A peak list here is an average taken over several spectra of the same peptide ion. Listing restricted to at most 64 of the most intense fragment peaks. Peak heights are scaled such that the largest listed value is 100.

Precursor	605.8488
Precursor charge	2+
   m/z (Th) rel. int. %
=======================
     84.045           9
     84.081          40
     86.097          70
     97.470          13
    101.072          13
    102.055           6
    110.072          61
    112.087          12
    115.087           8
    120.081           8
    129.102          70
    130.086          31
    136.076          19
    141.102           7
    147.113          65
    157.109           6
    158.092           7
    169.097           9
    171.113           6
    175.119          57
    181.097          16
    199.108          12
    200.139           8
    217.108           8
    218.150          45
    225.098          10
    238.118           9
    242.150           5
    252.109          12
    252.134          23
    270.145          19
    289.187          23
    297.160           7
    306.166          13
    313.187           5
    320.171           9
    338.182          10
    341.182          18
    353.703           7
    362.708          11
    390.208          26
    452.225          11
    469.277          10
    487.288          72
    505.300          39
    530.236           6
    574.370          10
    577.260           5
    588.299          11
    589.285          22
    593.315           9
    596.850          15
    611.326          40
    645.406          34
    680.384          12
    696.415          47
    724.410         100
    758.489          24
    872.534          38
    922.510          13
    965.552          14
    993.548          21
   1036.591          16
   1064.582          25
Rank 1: RAAPNTIPTAAK [90%]
Formula: C52H91N17O16
Explained intensity: 63%
Identified fragments:
b7: 724.41
y5: 487.29
y1-H2O: 129.10
imm(L/I): 86.10
y1: 147.11
a7: 696.42
y2: 218.15
b6: 611.33
imm(K-NH3): 84.08
y1-NH3: 130.09
b11: 1064.58
internal-PTA-H2O: 252.13
y3: 289.19
b10: 993.55
internal-PTA: 270.15
internal-PTAA: 341.18
a11: 1036.59
internal-PT-H2O: 181.10
a10: 965.55
b9: 922.51
b6(2+): 306.17
imm(R-NH3): 112.09
internal-PT: 199.11
b7(2+): 362.71
y5-H2O: 469.28
b6-H2O: 593.32
internal-AP: 169.10
y2-H2O: 200.14
internal-AP-CO: 141.10
b7-H2O(2+): 353.70
b6-H2O(2+): 297.16
internal-PT-CO: 171.11

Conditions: Organism of origin: Escherichia coli. Note that fragmentation was by HCD.